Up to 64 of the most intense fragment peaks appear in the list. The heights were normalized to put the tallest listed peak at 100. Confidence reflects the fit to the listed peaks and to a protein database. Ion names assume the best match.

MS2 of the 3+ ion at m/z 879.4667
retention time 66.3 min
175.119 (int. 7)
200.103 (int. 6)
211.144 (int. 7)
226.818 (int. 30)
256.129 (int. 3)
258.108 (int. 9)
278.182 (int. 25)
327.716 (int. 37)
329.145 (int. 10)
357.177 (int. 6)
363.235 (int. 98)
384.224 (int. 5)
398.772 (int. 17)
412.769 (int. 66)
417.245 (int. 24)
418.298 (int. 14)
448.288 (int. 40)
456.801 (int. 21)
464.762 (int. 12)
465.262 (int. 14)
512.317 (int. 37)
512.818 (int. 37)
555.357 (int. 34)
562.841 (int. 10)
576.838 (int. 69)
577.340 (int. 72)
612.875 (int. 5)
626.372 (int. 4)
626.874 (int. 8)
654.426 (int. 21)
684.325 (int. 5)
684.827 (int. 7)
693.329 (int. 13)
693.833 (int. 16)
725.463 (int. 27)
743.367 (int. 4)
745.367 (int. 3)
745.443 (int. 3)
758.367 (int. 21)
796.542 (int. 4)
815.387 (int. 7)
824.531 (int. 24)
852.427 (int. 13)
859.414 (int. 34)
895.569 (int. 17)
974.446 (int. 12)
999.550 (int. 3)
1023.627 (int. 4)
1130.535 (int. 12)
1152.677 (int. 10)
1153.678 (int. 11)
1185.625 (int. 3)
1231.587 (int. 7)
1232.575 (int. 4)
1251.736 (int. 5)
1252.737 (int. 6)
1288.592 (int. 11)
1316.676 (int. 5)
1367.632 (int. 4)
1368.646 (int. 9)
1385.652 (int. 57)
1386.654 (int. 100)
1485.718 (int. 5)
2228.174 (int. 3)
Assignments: b4^2+ = 363.235, b8^2+ isotope = 577.340, b8^2+ = 576.838, b5^2+ = 412.769, y13 = 1385.652, b6^2+ = 448.288, b7^2+ isotope = 512.818, b3^2+ = 327.716, b7^2+ = 512.317, y7 = 859.414, b2 = 555.357, b4 = 725.463, b2^2+ = 278.182, b5 = 824.531, y3 = 417.245, y6 = 758.367, b3 = 654.426, b6 = 895.569, y13^2+ isotope = 693.833, b1 = 418.298, y13^2+ = 693.329, y8 = 974.446, y10 = 1130.535, y12 = 1288.592, b8 isotope = 1153.678, b8 = 1152.677, internal AQE = 329.145, internal QE = 258.108, y1 = 175.119, y13-H2O^2+ isotope = 684.827, y11 = 1231.587, internal QEV = 357.177, internal AQ = 200.103, b9 isotope = 1252.737, y13-H2O^2+ = 684.325, b9 = 1251.736, y13-H2O = 1367.632, b9^2+ = 626.372, b7 = 1023.627, a5 = 796.542, internal PGT = 256.129
Peptide call: (tmtpro)-IHVAVAQEVPGTGVDTPEDLER, 99%
Calculated mass: 2635.3778 Da
Precursor mass error: +0.2 ppm
Bonds covered: 17 of 21
Observed mass: 2635.378 Da
Residues whose order the peaks leave open: G13-V14, P17-D19, L20-E21

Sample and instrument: Digestion protease: trypsin. Acquisition was done on Orbitrap Fusion Lumos.